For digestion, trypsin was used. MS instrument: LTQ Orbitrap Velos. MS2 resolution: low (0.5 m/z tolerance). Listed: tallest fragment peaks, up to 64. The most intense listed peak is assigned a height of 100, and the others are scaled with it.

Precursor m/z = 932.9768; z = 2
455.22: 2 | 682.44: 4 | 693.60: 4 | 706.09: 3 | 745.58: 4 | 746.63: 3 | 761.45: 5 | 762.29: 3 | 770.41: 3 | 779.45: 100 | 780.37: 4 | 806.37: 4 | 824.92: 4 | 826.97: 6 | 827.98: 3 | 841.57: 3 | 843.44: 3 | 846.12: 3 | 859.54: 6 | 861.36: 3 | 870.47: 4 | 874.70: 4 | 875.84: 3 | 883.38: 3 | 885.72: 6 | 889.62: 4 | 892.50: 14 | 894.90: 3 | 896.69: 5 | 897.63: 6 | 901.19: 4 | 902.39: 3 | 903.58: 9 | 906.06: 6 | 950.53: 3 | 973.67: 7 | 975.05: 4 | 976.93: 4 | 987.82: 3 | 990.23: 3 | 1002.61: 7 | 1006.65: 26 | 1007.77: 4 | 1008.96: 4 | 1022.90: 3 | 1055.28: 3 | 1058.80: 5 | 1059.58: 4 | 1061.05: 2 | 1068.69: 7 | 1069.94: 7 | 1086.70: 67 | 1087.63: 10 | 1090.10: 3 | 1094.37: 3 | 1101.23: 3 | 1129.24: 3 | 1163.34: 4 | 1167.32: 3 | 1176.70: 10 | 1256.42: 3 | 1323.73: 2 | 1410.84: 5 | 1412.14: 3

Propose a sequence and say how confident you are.
LVIESM[Oxidation]GINIPSQEYR (firm, 99%)

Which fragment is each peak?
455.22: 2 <unknown> | 682.44: 4 <y5+> | 693.60: 4 <unknown> | 706.09: 3 <unknown> | 745.58: 4 <unknown> | 746.63: 3 <unknown> | 761.45: 5 <unknown> | 762.29: 3 <unknown> | 770.41: 3 <y13++> | 779.45: 100 <y6+> | 780.37: 4 <y6+ isotope> | 806.37: 4 <unknown> | 824.92: 4 <unknown> | 826.97: 6 <y14++> | 827.98: 3 <unknown> | 841.57: 3 <b8-H2O+> | 843.44: 3 <unknown> | 846.12: 3 <unknown> | 859.54: 6 <b8+> | 861.36: 3 <unknown> | 870.47: 4 <unknown> | 874.70: 4 <unknown> | 875.84: 3 <unknown> | 883.38: 3 <unknown> | 885.72: 6 <unknown> | 889.62: 4 <unknown> | 892.50: 14 <y7+> | 894.90: 3 <unknown> | 896.69: 5 <unknown> | 897.63: 6 <unknown> | 901.19: 4 <unknown> | 902.39: 3 <unknown> | 903.58: 9 <unknown> | 906.06: 6 <unknown> | 950.53: 3 <unknown> | 973.67: 7 <b9+> | 975.05: 4 <unknown> | 976.93: 4 <unknown> | 987.82: 3 <unknown> | 990.23: 3 <unknown> | 1002.61: 7 <unknown> | 1006.65: 26 <y8+> | 1007.77: 4 <y8+ isotope> | 1008.96: 4 <unknown> | 1022.90: 3 <unknown> | 1055.28: 3 <unknown> | 1058.80: 5 <unknown> | 1059.58: 4 <unknown> | 1061.05: 2 <unknown> | 1068.69: 7 <b10-H2O+> | 1069.94: 7 <unknown> | 1086.70: 67 <b10+> | 1087.63: 10 <b10+ isotope> | 1090.10: 3 <unknown> | 1094.37: 3 <unknown> | 1101.23: 3 <unknown> | 1129.24: 3 <unknown> | 1163.34: 4 <unknown> | 1167.32: 3 <unknown> | 1176.70: 10 <y10+> | 1256.42: 3 <unknown> | 1323.73: 2 <y11+> | 1410.84: 5 <y12+> | 1412.14: 3 <unknown>